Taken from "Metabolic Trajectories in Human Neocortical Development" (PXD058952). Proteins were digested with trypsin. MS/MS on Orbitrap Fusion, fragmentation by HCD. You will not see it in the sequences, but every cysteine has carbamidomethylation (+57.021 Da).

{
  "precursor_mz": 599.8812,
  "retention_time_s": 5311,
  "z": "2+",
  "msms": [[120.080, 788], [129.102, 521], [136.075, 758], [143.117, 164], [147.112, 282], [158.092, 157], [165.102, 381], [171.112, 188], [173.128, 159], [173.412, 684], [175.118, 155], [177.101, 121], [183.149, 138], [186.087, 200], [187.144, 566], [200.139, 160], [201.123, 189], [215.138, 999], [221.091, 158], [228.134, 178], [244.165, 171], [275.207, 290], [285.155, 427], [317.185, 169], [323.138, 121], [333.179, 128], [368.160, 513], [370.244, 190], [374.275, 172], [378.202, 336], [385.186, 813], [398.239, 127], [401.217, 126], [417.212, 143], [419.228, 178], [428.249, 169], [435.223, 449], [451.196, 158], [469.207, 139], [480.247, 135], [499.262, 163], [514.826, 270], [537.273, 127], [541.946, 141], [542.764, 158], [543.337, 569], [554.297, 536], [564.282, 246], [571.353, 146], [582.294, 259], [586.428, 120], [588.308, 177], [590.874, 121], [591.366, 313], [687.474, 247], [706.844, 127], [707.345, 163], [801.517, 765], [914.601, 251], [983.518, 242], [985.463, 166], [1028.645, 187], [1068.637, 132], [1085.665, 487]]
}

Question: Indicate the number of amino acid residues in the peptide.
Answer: A total of 11 residues.

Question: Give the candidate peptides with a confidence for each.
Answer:
* IGNLNTLVVKK (confidence 0.99)

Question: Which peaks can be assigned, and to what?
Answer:
y1-H2O: 129.102
a2: 143.117
y1: 147.112
b2: 171.112
y2: 275.207
b3: 285.155
a4: 370.244
y3: 374.275
b4: 398.239
internal-NTLV: 428.249
y9^2: 514.826
y10^2: 543.337
y5: 586.428
prec-H2O^2: 590.874
prec-NH3^2: 591.366
y6: 687.474
y7: 801.517
y8: 914.601
y9: 1028.645
y10-NH3: 1068.637
y10: 1085.665

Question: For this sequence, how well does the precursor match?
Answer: Taking 599.8795 as the calculated m/z, the error equals +2.8 ppm.

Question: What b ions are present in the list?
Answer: b2, b3 and b4.